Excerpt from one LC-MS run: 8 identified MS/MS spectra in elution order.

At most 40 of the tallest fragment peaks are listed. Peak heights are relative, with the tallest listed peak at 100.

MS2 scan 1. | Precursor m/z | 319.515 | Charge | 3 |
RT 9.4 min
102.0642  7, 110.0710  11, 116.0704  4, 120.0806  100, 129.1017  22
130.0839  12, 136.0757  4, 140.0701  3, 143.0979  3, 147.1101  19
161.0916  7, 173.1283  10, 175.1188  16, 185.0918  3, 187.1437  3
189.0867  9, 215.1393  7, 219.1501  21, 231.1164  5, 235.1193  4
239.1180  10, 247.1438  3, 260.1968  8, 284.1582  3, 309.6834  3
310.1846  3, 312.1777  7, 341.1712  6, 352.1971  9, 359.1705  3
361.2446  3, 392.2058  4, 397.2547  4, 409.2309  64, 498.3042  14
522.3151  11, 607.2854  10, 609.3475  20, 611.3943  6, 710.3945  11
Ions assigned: immonium F 120.0806; y3 409.2309; a2 219.1501; y5 609.3475; y1 175.1188; immonium H 110.0710; y6 710.3945; y4 522.3151; internal TS 189.0867; y2 312.1777; internal TS-CO 161.0916; internal PH 235.1193; y3-NH3 392.2058; b2 247.1438
Suggested sequence: FVTSLPHR
Chance of being right: 0.99
Order taken from the database: F1-V2

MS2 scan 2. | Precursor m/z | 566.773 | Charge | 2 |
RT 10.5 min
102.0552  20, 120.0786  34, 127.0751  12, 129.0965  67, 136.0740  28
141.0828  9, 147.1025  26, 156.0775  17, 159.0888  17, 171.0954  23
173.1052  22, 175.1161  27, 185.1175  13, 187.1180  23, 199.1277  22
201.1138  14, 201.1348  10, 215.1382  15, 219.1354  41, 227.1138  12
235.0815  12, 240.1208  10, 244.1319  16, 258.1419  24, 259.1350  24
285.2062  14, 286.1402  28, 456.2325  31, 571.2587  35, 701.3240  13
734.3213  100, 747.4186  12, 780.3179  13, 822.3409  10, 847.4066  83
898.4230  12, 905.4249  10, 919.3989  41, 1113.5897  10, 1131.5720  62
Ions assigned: y6 734.3213; y7 847.4066; y5 571.2587; y4 456.2325; b3 286.1402; immonium Y 136.0740; a3 258.1419
Suggested sequence: DGILYDSHGR
Chance of being right: 0.99
Order taken from the database: D1-I3, S7-R10

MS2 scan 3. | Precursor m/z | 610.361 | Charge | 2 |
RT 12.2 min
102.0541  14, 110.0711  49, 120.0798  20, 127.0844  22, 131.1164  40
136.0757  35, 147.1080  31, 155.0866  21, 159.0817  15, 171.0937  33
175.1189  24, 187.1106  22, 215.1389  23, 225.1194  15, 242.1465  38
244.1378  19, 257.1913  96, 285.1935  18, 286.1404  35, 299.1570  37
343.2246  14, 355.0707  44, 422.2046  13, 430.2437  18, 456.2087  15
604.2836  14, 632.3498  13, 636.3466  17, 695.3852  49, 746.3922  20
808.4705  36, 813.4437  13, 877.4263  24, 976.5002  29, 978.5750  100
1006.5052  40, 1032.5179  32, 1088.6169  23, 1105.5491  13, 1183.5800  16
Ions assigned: y10 978.5750; immonium H 110.0711; y7 695.3852; b2 242.1465; y8 808.4705; y11-H2O 1088.6169; b9-H2O^2 430.2437; b2-NH3 225.1194
Suggested sequence: LQGLIGHASPVK
Chance of being right: 0.90
Order taken from the database: L1-Q2, G3-L4, G6-K12

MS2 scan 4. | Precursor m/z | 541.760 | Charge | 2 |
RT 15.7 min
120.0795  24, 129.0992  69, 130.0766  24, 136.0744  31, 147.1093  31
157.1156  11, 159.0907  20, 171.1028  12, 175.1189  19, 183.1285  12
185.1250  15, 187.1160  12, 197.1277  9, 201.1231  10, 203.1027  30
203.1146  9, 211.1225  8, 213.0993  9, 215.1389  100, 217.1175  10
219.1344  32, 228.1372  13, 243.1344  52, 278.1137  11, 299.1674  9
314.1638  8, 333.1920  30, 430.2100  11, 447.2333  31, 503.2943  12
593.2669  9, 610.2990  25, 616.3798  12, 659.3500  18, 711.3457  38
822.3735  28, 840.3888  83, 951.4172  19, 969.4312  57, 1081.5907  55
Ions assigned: a2 215.1389; y6 840.3888; y7 969.4312; b2 243.1344; y5 711.3457; immonium Y 136.0744; y3 447.2333; y2 333.1920; y6-H2O 822.3735; y4 610.2990; immonium W 159.0907; y7-H2O 951.4172; y3-NH3 430.2100; internal YN 278.1137; y4-NH3 593.2669
Suggested sequence: LEETYNWK
Chance of being right: 0.99
Order taken from the database: W7-K8

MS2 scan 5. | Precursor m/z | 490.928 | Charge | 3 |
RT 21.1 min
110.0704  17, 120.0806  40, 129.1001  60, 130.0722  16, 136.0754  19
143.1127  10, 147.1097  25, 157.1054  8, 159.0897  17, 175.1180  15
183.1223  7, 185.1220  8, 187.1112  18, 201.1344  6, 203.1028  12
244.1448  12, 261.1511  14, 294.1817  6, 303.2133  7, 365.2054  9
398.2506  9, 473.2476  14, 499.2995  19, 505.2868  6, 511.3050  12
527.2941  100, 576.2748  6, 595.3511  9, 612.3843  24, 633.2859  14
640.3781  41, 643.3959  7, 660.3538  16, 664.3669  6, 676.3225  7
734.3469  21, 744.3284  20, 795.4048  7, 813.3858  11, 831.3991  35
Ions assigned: b5 527.2941; b6 640.3781; y7 831.3991; a6 612.3843; y6 734.3469; a5 499.2995; immonium W 159.0897; y7-H2O 813.3858; b4 398.2506; y4 576.2748
Suggested sequence: RLAGELPTGWENK
Chance of being right: 0.99
Order taken from the database: R1-G4, T8-G9, W10-K13

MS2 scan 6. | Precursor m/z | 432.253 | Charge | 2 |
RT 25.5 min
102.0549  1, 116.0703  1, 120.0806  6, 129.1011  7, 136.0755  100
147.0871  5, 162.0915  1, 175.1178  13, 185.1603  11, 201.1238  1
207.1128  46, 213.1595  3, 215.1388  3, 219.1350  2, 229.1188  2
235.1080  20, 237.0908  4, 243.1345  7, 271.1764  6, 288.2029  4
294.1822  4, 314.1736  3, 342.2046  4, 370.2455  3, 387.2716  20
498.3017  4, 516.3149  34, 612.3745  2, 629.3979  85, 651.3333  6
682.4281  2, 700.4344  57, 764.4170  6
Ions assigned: immonium Y 136.0755; y5 629.3979; y6 700.4344; a2 207.1128; y4 516.3149; b2 235.1080; y3 387.2716; y1 175.1178; internal LE 243.1345; y2-NH3 271.1764; y2 288.2029; y4-H2O 498.3017; y6-NH3^2 342.2046; y3-NH3 370.2455; internal LE-CO 215.1388; internal VI 213.1595; internal ALE 314.1736; y5-NH3 612.3745; internal EV 229.1188; y6-H2O 682.4281; internal EV-CO 201.1238; immonium E 102.0549
Suggested sequence: YALEVIR
Chance of being right: 0.99
Order taken from the database: none

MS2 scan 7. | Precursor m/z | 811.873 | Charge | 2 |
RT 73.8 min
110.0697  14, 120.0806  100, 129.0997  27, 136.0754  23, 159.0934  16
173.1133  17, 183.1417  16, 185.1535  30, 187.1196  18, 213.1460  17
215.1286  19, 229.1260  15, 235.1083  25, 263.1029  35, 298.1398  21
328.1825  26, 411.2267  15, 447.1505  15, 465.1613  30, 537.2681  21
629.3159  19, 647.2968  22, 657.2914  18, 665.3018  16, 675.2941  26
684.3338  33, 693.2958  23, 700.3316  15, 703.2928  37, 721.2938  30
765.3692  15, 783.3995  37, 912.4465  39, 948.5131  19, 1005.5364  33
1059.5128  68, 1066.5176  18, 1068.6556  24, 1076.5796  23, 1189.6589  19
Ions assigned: immonium F 120.0806; y8 1059.5128; y7 912.4465; y6 783.3995; b2 263.1029; y5 684.3338; b4 465.1613; a2 235.1083; y4 537.2681; b4-H2O 447.1505
Suggested sequence: FDSDVFEVFNFEK
Chance of being right: 0.99
Order taken from the database: F1-D2, S3-D4, N10-K13

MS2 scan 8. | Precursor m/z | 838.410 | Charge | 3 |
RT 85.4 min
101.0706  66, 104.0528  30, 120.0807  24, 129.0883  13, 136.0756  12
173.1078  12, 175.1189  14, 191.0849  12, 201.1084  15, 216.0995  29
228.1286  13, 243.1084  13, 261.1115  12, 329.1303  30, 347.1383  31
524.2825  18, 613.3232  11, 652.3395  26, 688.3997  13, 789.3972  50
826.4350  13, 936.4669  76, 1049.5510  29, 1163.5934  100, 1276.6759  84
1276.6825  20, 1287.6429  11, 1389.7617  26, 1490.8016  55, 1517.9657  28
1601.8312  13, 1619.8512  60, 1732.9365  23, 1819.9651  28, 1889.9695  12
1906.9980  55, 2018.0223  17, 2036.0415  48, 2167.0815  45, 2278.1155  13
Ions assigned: y9 1163.5934; y7 936.4669; immonium Q 101.0706; y13 1619.8512; y12 1490.8016; y16 1906.9980; y6 789.3972; y17 2036.0415; y18 2167.0815; b3 347.1383; immonium M 104.0528; b3-H2O 329.1303; y8 1049.5510; internal SQ 216.0995; y15 1819.9651; y5 652.3395; y11 1389.7617; immonium F 120.0807; y14 1732.9365; y10 1276.6825; y4 524.2825; y17-H2O 2018.0223; y1 175.1189; y19-NH3 2278.1155; y13-H2O 1601.8312; immonium Y 136.0756; a2 191.0849; y16-NH3 1889.9695
Suggested sequence: MSQMESSIETIINIFHQYSVR
Chance of being right: 0.99
Order taken from the database: M1-Q3, Y18-V20

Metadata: The enzyme used for digestion was trypsin.